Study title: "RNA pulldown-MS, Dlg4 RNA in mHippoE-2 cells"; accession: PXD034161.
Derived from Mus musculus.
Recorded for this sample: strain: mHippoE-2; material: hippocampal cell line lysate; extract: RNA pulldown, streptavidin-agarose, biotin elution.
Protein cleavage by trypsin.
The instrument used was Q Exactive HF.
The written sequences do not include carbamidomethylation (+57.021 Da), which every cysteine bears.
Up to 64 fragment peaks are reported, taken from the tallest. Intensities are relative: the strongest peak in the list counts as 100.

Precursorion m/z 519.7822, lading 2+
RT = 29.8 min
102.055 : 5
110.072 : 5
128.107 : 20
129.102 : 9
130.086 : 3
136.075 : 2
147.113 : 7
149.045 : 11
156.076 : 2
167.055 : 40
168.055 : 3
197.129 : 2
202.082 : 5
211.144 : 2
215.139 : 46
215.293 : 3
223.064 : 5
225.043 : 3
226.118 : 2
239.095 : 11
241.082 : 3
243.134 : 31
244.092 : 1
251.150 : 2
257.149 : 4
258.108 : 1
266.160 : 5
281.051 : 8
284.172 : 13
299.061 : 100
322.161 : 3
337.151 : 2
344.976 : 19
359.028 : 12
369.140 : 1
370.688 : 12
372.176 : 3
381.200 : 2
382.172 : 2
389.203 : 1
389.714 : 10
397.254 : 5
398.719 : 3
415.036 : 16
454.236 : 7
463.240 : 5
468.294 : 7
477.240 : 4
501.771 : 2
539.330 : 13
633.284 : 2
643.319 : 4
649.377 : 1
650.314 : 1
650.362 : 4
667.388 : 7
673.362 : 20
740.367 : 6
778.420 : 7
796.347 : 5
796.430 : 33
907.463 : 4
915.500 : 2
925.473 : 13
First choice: LEEQAALHK
Match confidence: almost certain, 99%
Runners-up: none found
Elemental formula: C45H75N13O15; Theoretical neutral mass: 1037.5506 Da; Mass error: -0.7 ppm; Intensity explained: 41%; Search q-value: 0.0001; Source protein: Plectin (Plec, Q9QXS1); Residues: 2025-2033; Precursor neutral mass: 1037.550 Da
Matched peaks: 102.06: E immonium; 110.07: H immonium; 129.10: y1-H2O; 130.09: y1-NH3; 147.11: y1; 215.14: a2; 243.13: b2; 266.16: y2-H2O; 284.17: y2; 372.18: b3; 389.71: y7-H2O++; 397.25: y3; 398.72: y7++; 454.24: y8-H2O++; 463.24: y8++; 468.29: y4; 539.33: y5; 650.36: y6-NH3; 667.39: y6; 778.42: y7-H2O; 796.43: y7; 907.46: y8-H2O; 925.47: y8